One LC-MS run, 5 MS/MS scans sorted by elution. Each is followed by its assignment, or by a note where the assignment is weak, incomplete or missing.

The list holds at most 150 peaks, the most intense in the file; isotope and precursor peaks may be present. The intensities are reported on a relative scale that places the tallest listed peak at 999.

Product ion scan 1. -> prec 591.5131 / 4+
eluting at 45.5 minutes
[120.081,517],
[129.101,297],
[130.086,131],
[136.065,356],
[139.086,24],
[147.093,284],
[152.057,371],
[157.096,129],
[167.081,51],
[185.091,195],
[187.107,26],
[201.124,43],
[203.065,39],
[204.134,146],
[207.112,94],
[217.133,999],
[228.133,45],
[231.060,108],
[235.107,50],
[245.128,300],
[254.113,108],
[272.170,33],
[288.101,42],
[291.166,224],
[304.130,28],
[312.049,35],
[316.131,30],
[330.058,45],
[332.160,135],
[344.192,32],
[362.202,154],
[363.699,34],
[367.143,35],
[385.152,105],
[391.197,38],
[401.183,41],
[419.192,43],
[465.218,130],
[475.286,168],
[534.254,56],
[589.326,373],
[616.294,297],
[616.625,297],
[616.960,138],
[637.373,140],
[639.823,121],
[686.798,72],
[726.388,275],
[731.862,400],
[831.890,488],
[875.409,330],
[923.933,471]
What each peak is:
204.134 y2
291.166 y3
362.202 y4
475.286 y5
589.326 y6
726.388 y7
363.699 y7^2
639.823 y12^2
731.862 y14^2
245.128 b2
332.160 b3
419.192 b4
129.101 y1-H2O
130.086 y1-NH3
187.107 y2-NH3
344.192 y4-H2O
831.890 y16-H3PO4^2
875.409 y17-H3PO4^2
923.933 y18-H3PO4^2
401.183 b4-H2O
217.133 a2
391.197 a4
157.096 int(SP-CO)
167.081 int(SP-H2O)
185.091 int(SP)
207.112 int(FS-CO)
228.133 int(NI)
235.107 int(FS)
316.131 int(PSM)
120.081 imm(F)
Interpretation: PFSSPSMS[Phospho]PSHGMNIHNLASGK
Match probability: 0.90
Also possible: PFSSPS[Phospho]MSPSHGMNIHNLASGK, 0.05

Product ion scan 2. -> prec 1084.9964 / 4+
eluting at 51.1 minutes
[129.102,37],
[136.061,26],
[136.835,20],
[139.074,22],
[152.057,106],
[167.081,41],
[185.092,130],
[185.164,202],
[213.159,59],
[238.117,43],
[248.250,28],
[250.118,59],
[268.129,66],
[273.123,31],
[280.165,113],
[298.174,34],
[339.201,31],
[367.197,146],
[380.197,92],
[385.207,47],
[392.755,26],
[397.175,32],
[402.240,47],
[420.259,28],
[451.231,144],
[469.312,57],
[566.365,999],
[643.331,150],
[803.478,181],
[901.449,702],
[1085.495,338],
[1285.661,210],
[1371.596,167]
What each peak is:
469.312 y4
566.365 y5
901.449 y8
451.231 y8^2
1285.661 y12
643.331 y12^2
213.159 b2
129.102 y1-H2O
803.478 y8-H3PO4
402.240 y8-H3PO4^2
185.164 a2
167.081 int(PS-H2O)
185.092 int(PS)
280.165 int(LPS-H2O)
298.174 int(LPS)
385.207 int(PSIS)
420.259 int(PPPK)
Interpretation: VLPSISLS[Phospho]PGPQPPKS[Phospho]PGPHSEEEDEAEPSTVPGT[Phospho]PPPKK
Match probability: 0.20
Also possible: VLPS[Phospho]ISLS[Phospho]PGPQPPKSPGPHSEEEDEAEPSTVPGT[Phospho]PPPKK, 0.05; VLPS[Phospho]ISLSPGPQPPKS[Phospho]PGPHSEEEDEAEPSTVPGT[Phospho]PPPKK, 0.05; VLPSIS[Phospho]LS[Phospho]PGPQPPKSPGPHSEEEDEAEPSTVPGT[Phospho]PPPKK, 0.05

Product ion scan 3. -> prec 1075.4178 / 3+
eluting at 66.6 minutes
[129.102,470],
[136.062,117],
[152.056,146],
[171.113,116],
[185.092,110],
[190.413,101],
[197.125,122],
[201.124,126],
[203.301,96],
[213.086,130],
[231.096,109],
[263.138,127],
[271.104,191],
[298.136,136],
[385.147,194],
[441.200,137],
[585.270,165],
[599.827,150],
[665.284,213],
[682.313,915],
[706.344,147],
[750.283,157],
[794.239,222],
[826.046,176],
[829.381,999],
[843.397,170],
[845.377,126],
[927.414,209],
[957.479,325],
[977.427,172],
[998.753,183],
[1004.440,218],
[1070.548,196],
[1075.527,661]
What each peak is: none
Interpretation: no peptide assigned

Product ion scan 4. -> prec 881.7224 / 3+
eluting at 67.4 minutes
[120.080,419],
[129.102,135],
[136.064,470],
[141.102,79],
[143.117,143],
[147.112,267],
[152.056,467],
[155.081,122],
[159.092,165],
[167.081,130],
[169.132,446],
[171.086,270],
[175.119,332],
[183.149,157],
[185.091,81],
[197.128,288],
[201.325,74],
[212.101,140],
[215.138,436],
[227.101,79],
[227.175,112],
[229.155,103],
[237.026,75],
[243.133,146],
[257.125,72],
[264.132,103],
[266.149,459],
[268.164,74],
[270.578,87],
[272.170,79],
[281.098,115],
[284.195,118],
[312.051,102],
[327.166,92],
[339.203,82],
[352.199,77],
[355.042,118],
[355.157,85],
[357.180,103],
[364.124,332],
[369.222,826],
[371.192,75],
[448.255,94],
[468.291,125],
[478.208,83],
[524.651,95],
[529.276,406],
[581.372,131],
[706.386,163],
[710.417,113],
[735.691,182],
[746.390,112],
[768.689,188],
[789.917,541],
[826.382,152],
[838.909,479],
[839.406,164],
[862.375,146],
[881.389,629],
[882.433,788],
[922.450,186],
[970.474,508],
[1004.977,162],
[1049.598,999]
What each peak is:
175.119 y1
272.170 y2
369.222 y3
468.291 y4
581.372 y5
710.417 y6
1049.598 y9
838.909 y14^2
243.133 b2
352.199 y3-NH3
789.917 y14-H3PO4^2
970.474 y17-H3PO4^2
215.138 a2
364.124 int(PVS[Phospho])
839.406 y14^2+i
Interpretation: LEPVS[Phospho]PPS[Phospho]PPHT[Phospho]DPELELVPPR
Match probability: 0.85
Also possible: none

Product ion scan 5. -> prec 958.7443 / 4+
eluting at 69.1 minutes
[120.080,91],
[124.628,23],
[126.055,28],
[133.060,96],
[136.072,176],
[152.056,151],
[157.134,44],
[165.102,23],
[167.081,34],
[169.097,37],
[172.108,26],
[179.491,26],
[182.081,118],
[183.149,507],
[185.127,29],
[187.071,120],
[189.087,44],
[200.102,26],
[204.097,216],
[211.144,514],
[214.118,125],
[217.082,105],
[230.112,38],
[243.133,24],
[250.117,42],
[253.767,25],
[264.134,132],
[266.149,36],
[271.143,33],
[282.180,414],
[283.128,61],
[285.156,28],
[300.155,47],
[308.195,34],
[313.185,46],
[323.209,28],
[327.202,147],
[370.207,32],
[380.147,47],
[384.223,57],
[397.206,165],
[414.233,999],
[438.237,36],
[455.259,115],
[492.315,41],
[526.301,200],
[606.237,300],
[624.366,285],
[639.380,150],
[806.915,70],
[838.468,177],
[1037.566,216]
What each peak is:
133.060 y1
204.097 y2
414.233 y4
624.366 y6
214.118 b3
327.202 b4
455.259 b5
526.301 b6
639.380 b7
838.468 b9
1037.566 b11
187.071 y2-NH3
300.155 y3-NH3
397.206 y4-NH3
438.237 b5-NH3
157.134 int(AL-CO)
169.097 int(AP)
172.108 int(QA-CO)
183.149 int(PL-CO)
185.127 int(AL)
200.102 int(QA)
211.144 int(PL)
282.180 int(PLA)
308.195 int(PPL)
313.185 int(ALQ)
384.223 int(AALQ)
492.315 int(PLPLA)
Interpretation: AAALQALQAQAPTS[Phospho]PPPPPPPLKAEQEEEGLPLPLAN
Match probability: 0.80
Also possible: AAALQALQAQAPT[Phospho]SPPPPPPPLKAEQEEEGLPLPLAN, 0.10

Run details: Species: Homo sapiens. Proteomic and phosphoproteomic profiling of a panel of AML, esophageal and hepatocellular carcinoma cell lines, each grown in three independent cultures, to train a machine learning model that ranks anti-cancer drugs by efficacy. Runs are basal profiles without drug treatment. Urea lysis, trypsin digestion, Oasis HLB desalting, TiO2 phosphopeptide enrichment; LC-MS/MS on Dionex UltiMate 3000 with Q Exactive Plus, 60 min gradient, data-dependent HCD acquisition. Sample details: material: cancer cell line. Proteolytic enzyme: trypsin. Data acquired on Q Exactive Plus.